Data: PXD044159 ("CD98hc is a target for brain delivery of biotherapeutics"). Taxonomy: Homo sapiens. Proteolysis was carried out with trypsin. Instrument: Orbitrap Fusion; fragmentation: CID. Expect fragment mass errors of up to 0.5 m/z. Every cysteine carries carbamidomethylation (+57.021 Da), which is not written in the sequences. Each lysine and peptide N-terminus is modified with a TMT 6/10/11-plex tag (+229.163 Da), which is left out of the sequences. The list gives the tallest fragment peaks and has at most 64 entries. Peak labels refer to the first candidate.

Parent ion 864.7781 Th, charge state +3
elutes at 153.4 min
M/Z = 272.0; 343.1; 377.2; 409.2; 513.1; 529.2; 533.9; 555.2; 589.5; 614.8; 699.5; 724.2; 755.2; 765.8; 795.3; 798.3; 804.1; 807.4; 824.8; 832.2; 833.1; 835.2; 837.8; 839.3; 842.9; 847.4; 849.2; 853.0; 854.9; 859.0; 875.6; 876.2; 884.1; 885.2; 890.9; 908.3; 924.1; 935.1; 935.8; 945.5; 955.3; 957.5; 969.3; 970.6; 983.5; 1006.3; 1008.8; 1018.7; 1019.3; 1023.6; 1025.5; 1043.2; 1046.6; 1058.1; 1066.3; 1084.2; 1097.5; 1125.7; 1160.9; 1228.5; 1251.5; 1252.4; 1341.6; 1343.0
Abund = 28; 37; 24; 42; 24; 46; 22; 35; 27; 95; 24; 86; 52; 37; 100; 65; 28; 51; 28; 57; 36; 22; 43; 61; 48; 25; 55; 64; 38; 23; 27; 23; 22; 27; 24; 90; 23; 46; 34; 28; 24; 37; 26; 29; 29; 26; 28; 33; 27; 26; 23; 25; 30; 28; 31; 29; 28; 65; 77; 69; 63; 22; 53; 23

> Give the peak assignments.
- 272.0: y(2)
- 409.2: y(3)
- 724.2: y(6)
- 795.3: y(7)
- 908.3: y(8)
- 1066.3: y(10)
- 533.9: y(10)++
- 1251.5: y(12)
- 1125.7: y(21)++
- 343.1: b(1)
- 555.2: b(3)
- 983.5: b(7)
- 1097.5: b(8)
- 1228.5: b(9)
- 1341.6: b(10)
- 807.4: b(13)++
- 842.9: b(14)++
- 935.1: b(16)++
- 1160.9: b(20)++
- 798.3: b(13)-H2O++
- 859.0: p-H2O+++
- 1252.4: y(12) 13C

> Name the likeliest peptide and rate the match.
LPDLSLDNMIGQSAIAGEEHPR, probability 0.99

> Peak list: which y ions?
y2, y3, y6, y7, y8, y10, y12 and y21.

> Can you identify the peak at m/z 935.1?
At m/z 935.1: b(16)++, corresponding to the first 16 residues (LPDLSLDNMIGQSAIA), charge 2+.

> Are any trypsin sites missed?
Missed sites: 0.

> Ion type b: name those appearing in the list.
b1, b3, b7, b8, b9, b10, b13, b14, b16 and b20.